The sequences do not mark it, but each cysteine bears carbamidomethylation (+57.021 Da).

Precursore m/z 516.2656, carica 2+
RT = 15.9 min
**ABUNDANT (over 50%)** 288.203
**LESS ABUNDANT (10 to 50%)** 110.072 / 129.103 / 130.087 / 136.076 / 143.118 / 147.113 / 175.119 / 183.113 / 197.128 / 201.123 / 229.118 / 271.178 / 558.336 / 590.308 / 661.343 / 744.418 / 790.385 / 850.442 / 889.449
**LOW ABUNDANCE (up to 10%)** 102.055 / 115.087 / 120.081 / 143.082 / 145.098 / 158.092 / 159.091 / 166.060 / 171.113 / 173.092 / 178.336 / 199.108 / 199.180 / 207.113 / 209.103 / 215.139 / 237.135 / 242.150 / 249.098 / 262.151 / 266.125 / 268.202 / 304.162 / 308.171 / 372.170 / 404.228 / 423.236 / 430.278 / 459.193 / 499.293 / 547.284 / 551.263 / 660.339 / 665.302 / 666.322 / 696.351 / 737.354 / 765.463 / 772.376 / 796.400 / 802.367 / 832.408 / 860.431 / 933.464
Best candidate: AAVEAWTQR (0.99)
Elemental formula: C45H70N14O14 | Monoisotopic mass: 1030.5196 Da | Backbone bonds with an ion: 6 of 8 | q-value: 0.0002 | Protein's organism: Vibrio cholerae | Order not shown by the fragments: T7-Q8
Peak identities: Imm-E (102.06) | a2 (115.09) | b2 (143.08) | y1-NH3 (158.09) | Imm-W (159.09) | y1 (175.12) | b3 (242.15) | y3 (404.23) | y4 (590.31) | y5 (661.34) | y6-H2O (772.38) | y6 (790.39) | y7 (889.45)

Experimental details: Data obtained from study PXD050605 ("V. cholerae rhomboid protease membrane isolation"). Material from Vibrio cholerae O1 biovar El Tor str. N16961 was analysed. Cleavage enzyme: trypsin. Acquired on Orbitrap Fusion Lumos.